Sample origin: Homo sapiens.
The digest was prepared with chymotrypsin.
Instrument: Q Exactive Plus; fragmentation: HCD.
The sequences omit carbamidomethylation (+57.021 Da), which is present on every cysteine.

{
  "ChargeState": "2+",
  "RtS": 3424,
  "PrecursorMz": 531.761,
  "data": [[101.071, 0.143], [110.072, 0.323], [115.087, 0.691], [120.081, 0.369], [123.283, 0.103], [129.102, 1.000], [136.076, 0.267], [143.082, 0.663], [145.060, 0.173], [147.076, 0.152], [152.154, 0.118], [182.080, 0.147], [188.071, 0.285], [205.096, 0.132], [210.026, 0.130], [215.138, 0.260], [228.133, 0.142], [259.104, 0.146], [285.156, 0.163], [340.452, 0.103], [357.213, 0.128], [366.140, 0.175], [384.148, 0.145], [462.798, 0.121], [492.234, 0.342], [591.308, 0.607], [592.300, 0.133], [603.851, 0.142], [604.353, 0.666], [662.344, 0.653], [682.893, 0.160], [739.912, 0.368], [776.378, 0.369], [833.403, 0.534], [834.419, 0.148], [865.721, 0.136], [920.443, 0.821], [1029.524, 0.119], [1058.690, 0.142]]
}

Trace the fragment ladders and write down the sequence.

The precursor ion at m/z 531.761 carries charge 2+, so its neutral mass is 1061.507 Da.

y series, read from the C-terminus, beginning at water plus a proton (19.018):
y1 205.096: +186.078 = W
y3 492.234: +287.138 = a mass that would fit M + R, or T + W
y4 591.308: +99.074 = V
y5 662.344: +71.036 = A
y6 776.378: +114.034 = N
y7 833.403: +57.025 = G
y8 920.443: +87.040 = S
Going from the last y ion to the whole peptide (MH+): 142.07 = possibly A + A

These steps get as far as <gap 142.07>SGNAV<gap 287.138>W, leaving the gaps open.

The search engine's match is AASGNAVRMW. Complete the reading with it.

The gap of 142.07 is AA, calculated 142.074.
The gap of 287.138 is RM, calculated 287.142.
The whole peptide comes to 1061.508 Da, against 1061.507 measured.

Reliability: 99%
Peaks accounted for: 115.087 is a2 | 143.082 is b2 | 145.060 is internal SG | 205.096 is y1 | 259.104 is internal SGN | 285.156 is internal NAV | 384.148 is b5-NH3 | 492.234 is y3 | 591.308 is y4 | 662.344 is y5 | 776.378 is y6 | 833.403 is y7 | 920.443 is y8